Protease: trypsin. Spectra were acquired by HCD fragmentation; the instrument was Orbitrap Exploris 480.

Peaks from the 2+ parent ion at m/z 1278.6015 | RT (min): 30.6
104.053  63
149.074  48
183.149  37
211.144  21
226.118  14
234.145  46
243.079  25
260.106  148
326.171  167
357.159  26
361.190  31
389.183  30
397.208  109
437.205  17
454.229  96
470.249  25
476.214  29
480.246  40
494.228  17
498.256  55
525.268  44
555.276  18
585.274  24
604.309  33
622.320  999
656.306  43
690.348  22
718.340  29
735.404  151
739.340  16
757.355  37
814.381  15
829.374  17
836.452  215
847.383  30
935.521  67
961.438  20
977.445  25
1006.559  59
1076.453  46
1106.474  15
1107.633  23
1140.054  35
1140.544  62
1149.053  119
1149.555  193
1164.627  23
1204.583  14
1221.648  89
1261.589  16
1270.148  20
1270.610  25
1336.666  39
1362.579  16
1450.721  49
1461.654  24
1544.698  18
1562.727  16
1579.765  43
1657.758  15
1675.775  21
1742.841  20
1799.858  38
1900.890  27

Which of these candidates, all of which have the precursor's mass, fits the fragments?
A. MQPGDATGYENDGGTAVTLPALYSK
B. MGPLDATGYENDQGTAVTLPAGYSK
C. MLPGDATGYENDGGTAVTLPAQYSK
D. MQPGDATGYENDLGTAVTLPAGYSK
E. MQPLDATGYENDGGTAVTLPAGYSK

Candidate E. The counts of b and y ions that match are 5 for A, 11 for B, 5 for C, 13 for D and 27 for E.

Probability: 99%
What each peak is: {"imm. M": 104.053, "int. PL-28": 183.149, "int. PL": 211.144, "int. QP": 226.118, "y(2)": 234.145, "b(2)-17": 243.079, "b(2)": 260.106, "int. PLD": 326.171, "b(3)": 357.159, "int. PAGY": 389.183, "y(3)": 397.208, "y(4)-17": 437.205, "y(4)": 454.229, "b(4)": 470.249, "int. PAGYS": 476.214, "int. PLDAT": 498.256, "y(5)": 525.268, "int. PLDATG": 555.276, "b(5)": 585.274, "y(6)-18": 604.309, "y(6)": 622.320, "b(6)": 656.306, "y(7)": 735.404, "b(7)-18": 739.340, "b(7)": 757.355, "b(8)": 814.381, "y(8)": 836.452, "y(9)": 935.521, "b(9)": 977.445, "y(10)": 1006.559, "b(10)": 1106.474, "y(23)-18(2+)": 1140.054, "y(23)-17(2+)": 1140.544, "y(23)(2+)": 1149.053, "y(23)(2+)+i": 1149.555, "y(12)": 1164.627, "y(13)": 1221.648, "y(14)": 1336.666, "y(15)": 1450.721, "y(16)-17": 1562.727, "y(16)": 1579.765, "y(17)": 1742.841, "y(18)": 1799.858, "y(19)": 1900.890}